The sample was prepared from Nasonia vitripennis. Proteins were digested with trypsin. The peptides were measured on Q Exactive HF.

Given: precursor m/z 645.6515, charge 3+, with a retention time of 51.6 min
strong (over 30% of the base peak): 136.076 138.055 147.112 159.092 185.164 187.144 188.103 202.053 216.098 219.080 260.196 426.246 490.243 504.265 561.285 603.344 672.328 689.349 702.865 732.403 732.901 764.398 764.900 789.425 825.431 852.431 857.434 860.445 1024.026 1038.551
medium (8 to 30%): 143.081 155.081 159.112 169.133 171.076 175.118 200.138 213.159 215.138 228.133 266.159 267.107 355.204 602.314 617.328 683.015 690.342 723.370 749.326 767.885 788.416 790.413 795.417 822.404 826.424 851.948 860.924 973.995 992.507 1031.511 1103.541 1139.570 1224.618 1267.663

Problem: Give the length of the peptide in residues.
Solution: It has 16 residues.

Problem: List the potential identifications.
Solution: NTWEHKFGFVQGEDLK, probability 0.99

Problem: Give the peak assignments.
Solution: y(1) = 147.11 | Imm-W = 159.09 | a(2) = 188.10 | b(2) = 216.10 | y(2) = 260.20 | y(4) = 504.27 | y(5) = 561.29 | y(6)-NH3 = 672.33 | y(6) = 689.35 | y(12)++ = 702.87 | y(7) = 788.42 | y(9) = 992.51 | y(10) = 1139.57 | y(11) = 1267.66

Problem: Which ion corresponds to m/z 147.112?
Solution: The peak at m/z 147.112 is the ion y(1), which here means the last residue (K), charge 1+.

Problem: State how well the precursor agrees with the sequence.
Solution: Against the calculated m/z of 645.6514, the error is +0.2 ppm.

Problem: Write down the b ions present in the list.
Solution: b2.